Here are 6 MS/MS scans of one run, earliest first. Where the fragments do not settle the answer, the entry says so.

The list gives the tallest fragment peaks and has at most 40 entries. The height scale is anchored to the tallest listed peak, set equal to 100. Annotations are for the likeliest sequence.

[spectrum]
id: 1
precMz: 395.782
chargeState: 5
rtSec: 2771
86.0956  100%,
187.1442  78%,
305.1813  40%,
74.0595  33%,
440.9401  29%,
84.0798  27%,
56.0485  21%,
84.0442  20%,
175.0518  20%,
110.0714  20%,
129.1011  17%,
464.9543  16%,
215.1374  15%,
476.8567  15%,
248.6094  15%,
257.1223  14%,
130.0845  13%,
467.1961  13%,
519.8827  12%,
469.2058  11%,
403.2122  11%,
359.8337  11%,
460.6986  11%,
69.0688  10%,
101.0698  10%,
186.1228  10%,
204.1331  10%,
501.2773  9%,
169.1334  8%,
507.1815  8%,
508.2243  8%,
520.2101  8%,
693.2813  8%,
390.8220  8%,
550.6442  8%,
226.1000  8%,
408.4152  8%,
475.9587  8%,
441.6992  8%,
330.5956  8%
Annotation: y1++ at 74.06 | imm E-H2O at 84.04 | imm K-NH3 at 84.08 | imm L/I at 86.10 | imm H at 110.07 | y1-H2O at 129.10 | y1-NH3 at 130.08 | y2-H2O at 186.12 | a2 at 187.14 | y2 at 204.13 | b2 at 215.14 | y3 at 305.18 | b14+++ at 519.88 | b12++ at 693.28
Rank 1: TLIHGEDDEHSLDGITGK and a potassium ion in place of a proton (+37.956 Da), position not fixed by the fragments
Posterior probability: 0.40
Other candidates: none of these (0.60)

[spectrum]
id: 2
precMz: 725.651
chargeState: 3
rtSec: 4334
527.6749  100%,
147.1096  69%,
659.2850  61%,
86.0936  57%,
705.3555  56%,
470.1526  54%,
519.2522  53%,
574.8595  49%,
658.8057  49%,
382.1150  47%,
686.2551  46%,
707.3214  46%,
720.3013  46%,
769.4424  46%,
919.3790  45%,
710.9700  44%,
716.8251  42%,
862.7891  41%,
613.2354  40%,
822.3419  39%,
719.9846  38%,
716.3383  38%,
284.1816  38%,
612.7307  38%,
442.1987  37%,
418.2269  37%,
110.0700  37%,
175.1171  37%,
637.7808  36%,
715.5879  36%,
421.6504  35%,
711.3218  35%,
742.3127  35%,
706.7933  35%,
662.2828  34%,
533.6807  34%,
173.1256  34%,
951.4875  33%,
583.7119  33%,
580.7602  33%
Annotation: imm L/I at 86.09 | imm H at 110.07 | a2 at 173.13 | y1 at 175.12 | y4 at 519.25 | b9++ at 527.67 | b11++ at 612.73 | b11++ M+1 at 613.24 | y11++ at 637.78 | b12++ at 686.26 | y6 at 705.36 | b6-H2O at 711.32 | precursor-NH3+++ at 719.98 | y16++ at 919.38 | y8 at 951.49
Rank 1: SLHDEFGDDVAFVSVTNER, carrying a calcium ion in place of two protons (+37.947 Da) at an undetermined site
Posterior probability: 0.40
Other candidates: none of these (0.60)

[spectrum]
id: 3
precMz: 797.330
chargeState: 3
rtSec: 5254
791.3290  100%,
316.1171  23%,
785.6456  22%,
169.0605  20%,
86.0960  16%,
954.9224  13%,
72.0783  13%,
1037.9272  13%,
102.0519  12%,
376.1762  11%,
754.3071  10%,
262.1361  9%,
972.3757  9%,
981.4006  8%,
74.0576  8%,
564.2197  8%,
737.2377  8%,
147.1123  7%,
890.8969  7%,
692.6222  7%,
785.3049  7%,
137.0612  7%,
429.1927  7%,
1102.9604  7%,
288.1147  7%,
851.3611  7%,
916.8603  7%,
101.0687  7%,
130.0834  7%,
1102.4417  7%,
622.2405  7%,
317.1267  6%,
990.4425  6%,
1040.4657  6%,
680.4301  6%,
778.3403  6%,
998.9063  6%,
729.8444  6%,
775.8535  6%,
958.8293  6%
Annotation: imm V at 72.08 | imm L/I at 86.10 | imm Q at 101.07 | y1-NH3 at 130.08 | y1 at 147.11 | b2-H2O at 169.06 | y2 at 262.14 | a3 at 288.11 | b3 at 316.12 | y3 at 376.18 | b4 at 429.19 | y19+++ at 754.31 | precursor-H2O+++ at 791.33 | y14++ at 851.36 | y15++ at 916.86 | y16-H2O++ at 972.38 | y16++ at 981.40 | y17++ at 1037.93 | y18++ at 1102.44
Rank 1: EGEIEMDMQQILSDEEVNDK with a calcium ion in place of two protons (+37.947 Da) (unlocalised)
Posterior probability: 0.40
Other candidates: none of these (0.60)

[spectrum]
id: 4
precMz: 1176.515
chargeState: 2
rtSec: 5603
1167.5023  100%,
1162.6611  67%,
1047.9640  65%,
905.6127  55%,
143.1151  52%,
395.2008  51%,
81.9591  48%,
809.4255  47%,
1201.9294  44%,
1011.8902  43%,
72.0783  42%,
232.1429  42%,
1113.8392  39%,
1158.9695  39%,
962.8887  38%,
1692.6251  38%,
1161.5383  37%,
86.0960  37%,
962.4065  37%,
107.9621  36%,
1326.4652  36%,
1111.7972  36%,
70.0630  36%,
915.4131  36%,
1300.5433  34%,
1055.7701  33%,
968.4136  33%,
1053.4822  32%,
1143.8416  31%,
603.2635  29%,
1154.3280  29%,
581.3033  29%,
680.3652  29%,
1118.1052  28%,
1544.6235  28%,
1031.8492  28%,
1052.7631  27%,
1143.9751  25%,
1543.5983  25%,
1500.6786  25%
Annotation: imm V at 72.08 | imm L/I at 86.10 | y2 at 232.14 | y3 at 395.20 | y5 at 581.30 | y6 at 680.37 | y7 at 809.43 | y9 at 1053.48 | precursor-H2O++ at 1167.50 | b14 at 1543.60
Rank 1: SLLDAAAVEFEDEDEVSVYGR, carrying a potassium ion in place of a proton (+37.956 Da) at an undetermined site
Posterior probability: 0.40
Other candidates: none of these (0.60)

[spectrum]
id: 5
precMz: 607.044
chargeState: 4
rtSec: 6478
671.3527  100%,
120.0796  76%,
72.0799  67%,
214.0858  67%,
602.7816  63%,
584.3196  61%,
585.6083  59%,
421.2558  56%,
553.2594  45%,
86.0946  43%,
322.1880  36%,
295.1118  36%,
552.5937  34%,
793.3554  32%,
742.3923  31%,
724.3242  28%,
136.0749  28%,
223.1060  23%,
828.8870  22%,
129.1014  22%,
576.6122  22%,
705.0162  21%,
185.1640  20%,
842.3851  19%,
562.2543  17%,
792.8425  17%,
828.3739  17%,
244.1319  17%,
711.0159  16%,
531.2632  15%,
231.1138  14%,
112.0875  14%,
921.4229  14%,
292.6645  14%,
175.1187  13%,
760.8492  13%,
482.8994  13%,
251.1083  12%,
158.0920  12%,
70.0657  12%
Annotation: imm P at 70.07 | imm V at 72.08 | imm L/I at 86.09 | imm R-NH3 at 112.09 | imm F at 120.08 | imm Y at 136.07 | y1-NH3 at 158.09 | y1 at 175.12 | b2-CH4SO at 231.11 | y4++ at 292.66 | b2 at 295.11 | y2 at 322.19 | y3 at 421.26 | y4 at 584.32 | precursor-NH3++++ at 602.78 | y5 at 671.35 | y18+++ at 711.02 | y12++ at 724.32 | y6 at 742.39 | b13++ at 792.84 | b14++ at 842.39 | b16++ at 921.42
Rank 1: FM[Oxidation]LVDDKLPELDNVASYVFR plus a potassium ion in place of a proton (+37.956 Da), site not determined
Posterior probability: 0.40
Other candidates: none of these (0.60)

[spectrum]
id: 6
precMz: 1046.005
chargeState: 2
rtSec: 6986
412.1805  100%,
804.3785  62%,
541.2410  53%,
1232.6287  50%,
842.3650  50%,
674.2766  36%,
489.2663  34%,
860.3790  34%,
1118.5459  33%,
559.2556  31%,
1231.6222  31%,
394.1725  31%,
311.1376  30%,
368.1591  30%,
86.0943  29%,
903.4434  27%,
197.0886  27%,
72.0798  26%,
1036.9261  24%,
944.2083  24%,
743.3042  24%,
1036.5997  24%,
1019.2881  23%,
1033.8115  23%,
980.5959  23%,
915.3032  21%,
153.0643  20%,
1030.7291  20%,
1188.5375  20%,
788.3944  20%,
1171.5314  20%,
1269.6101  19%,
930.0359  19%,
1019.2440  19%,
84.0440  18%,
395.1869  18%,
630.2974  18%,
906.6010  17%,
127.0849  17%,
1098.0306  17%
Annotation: imm V at 72.08 | imm E-H2O at 84.04 | imm L/I at 86.09 | b2 at 197.09 | b3 at 311.14 | b4-H2O at 394.17 | b4 at 412.18 | y4 at 489.27 | b5-H2O at 541.24 | b5 at 559.26 | b6 at 674.28 | b7-H2O at 743.30 | y6 at 804.38 | b8-H2O at 842.37 | b8 at 860.38 | y7 at 903.44 | y9 at 1118.55 | b11-NH3 at 1171.53 | b11 at 1188.54 | y10 at 1231.62 | b12-H2O at 1269.61
Rank 1: VN[Ammonia-loss]NTFDSVLNTVWEDNLK
Posterior probability: 0.60
Other candidates: VNN[Ammonia-loss]TFDSVLNTVWEDNLK (0.10); none of these (0.30)
These differ only in where the modification sits.

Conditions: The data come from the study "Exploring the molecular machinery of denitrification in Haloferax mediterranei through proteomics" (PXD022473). The specimen is from Haloferax mediterranei ATCC 33500. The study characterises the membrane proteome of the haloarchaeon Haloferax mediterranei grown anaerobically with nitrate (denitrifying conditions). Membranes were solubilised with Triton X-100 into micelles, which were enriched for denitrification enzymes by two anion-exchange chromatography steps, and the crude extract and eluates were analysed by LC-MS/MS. Experimental condition: strain: R-4 (ATCC 33500); material: membrane fraction (detergent micelles); genotype: wild type; treatment: anaerobic with 50 mM nitrate (denitrifying); time: 6 days anaerobic incubation; medium: 20% salt water with 0.5% yeast extract; extract: Triton X-100 solubilised membrane proteins; method: reversed-phase peptide LC, positive ESI QTOF, Auto MS/MS. Proteins were cut into peptides with trypsin. Fragmentation = CID.